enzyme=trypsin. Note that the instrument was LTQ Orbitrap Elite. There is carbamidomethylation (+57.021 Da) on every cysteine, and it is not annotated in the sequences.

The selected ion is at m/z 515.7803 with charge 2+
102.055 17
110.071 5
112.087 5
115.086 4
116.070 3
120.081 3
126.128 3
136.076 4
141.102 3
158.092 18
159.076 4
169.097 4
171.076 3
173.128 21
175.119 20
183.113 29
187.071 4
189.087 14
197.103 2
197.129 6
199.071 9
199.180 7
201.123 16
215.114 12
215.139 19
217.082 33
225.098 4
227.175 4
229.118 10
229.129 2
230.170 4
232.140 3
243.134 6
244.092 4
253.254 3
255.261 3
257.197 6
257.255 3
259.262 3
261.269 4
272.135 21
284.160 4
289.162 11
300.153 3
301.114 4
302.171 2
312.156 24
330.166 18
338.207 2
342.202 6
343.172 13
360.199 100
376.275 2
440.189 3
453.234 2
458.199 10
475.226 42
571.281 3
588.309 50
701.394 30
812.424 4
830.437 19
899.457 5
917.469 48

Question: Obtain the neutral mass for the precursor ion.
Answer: 1029.546 Da, which is the difference m/z − 1.00728 multiplied by 2.

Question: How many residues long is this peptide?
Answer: 10 residues.

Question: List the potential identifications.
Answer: ISEIIDAGGR
Certainty: 0.99

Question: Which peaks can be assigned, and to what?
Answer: immonium E (102.055), immonium R-NH3 (112.087), y1-NH3 (158.092), internal DA-CO (159.076), a2 (173.128), y1 (175.119), b2-H2O (183.113), internal DA (187.071), internal SE-CO (189.087), internal SE-H2O (199.071), internal II-CO (199.180), b2 (201.123), y2-NH3 (215.114), internal EI-CO (215.139), internal SE (217.082), internal II (227.175), internal ID (229.118), y2 (232.140), internal EI (243.134), internal DAG (244.092), y3-NH3 (272.135), y3 (289.162), internal IDA (300.153), internal DAGG (301.114), a3 (302.171), b3-H2O (312.156), b3 (330.166), internal IID (342.202), y4-NH3 (343.172), y4 (360.199), y5-NH3 (458.199), y5 (475.226), y6-NH3 (571.281), y6 (588.309), y7 (701.394), y8-H2O (812.424), y8 (830.437), y9-H2O (899.457), y9 (917.469)

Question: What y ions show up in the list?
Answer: y1, y2, y3, y4, y5, y6, y7, y8 and y9.

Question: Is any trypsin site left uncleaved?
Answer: No, none.

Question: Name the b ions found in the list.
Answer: b2 and b3.